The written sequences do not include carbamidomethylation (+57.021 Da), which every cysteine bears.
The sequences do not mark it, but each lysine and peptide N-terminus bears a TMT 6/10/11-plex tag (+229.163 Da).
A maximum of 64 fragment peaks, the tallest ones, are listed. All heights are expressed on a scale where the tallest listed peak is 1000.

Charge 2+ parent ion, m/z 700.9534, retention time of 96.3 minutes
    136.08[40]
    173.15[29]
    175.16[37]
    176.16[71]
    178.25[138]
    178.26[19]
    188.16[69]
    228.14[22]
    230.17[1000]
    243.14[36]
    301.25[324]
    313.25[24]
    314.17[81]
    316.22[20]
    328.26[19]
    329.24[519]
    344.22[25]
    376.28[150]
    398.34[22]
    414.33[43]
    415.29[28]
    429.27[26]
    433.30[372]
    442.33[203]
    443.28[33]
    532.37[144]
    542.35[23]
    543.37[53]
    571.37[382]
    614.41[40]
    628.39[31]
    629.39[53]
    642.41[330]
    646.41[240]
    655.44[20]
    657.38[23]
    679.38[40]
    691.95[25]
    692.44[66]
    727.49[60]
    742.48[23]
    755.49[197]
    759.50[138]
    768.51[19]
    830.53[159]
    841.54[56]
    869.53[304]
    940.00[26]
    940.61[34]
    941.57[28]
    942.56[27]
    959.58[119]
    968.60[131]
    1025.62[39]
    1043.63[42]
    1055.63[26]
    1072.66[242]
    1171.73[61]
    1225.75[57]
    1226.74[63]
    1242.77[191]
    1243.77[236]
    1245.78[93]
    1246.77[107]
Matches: {"VLQ[Deamidated]ALNVGK": "99%"}
Modified residues: deamidation on Q3
Chemical formula: C58[13C]8H115N13[15N]2O17
Theoretical neutral mass: 1399.8804 Da
Error: +8.4 ppm
Share of listed intensity explained: 77%
Bond coverage: 8 of 8
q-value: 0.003
From protein: Large ribosomal subunit protein uL4 (rplD, B8G1W7)
Protein positions: 142-150
Explained peaks:
228.14,int(LN)
230.17,whole tag
243.14,int(LQ[Deamidated])
301.25,a1
314.17,int(LQ[Deamidated]A)
329.24,b1
376.28,y1
414.33,a2
415.29,y2-H2O
433.30,y2
442.33,b2
532.37,y3
543.37,a3
571.37,b3
614.41,a4
629.39,y4-NH3
642.41,b4
646.41,y4
691.95,precursor-H2O++
692.44,precursor-NH3++
727.49,a5
755.49,b5
759.50,y5
830.53,y6
841.54,a6
869.53,b6
940.61,a7
942.56,y7-NH3
959.58,y7
968.60,b7
1025.62,b8
1055.63,y8-NH3
1072.66,y8

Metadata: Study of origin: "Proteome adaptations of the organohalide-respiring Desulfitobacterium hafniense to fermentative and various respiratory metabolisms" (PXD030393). Species sampled: Desulfitobacterium hafniense DCB-2. Sample details: strain: DCB-2; material: cells; extract: OFF-Gel peptide fraction; fraction: 12. Proteolysis was carried out with trypsin. Acquired on Orbitrap Fusion Lumos with HCD.